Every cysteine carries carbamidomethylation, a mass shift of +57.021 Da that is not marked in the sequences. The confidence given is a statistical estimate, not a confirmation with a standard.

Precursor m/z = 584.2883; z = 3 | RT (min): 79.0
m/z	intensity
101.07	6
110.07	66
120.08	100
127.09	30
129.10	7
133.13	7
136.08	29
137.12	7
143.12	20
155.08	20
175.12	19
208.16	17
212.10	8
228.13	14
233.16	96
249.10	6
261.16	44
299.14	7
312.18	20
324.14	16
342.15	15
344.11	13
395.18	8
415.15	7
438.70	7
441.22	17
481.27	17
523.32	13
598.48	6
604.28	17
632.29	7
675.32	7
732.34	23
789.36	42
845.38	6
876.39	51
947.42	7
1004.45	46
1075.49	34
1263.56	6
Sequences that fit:
#1 LFLNSTAGASGGAYEHR [almost certain]
Mods: none | Chemical formula: C76H115N23O25 | Share of listed intensity explained: 74% | Bond coverage: 13 of 16 | Protein: Heterogeneous nuclear ribonucleoprotein H (HNRNPH1, P31943) | Position in protein: 359-375 | Species: Homo sapiens | Measured neutral mass: 1749.843 Da
Fragment annotation: immonium H (110.07), immonium F (120.08), immonium Y (136.08), y1 (175.12), internal-LN (228.13), a2 (233.16), b2 (261.16), y2 (312.18), y7++ (395.18), y8++ (438.70), y3 (441.22), y4 (604.28), y13++ (632.29), y5 (675.32), y6 (732.34), y7 (789.36), y8 (876.39), y9 (947.42), y10 (1004.45), y11 (1075.49), y13 (1263.56)

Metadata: This one is from Homo sapiens. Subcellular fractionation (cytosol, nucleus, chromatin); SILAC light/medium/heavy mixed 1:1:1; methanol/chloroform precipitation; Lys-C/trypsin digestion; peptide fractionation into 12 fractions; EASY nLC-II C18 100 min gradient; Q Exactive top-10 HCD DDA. Sample conditions: material: cultured cells; method: SILAC triplex (light, medium, heavy), Q Exactive HCD DDA; mixed cell types: embryonic stem cells, embryonic stem cell-derived MSC, bone marrow-derived MSC; extract: nuclear protein fraction; fraction: 9. Peptide fragmentation: HCD.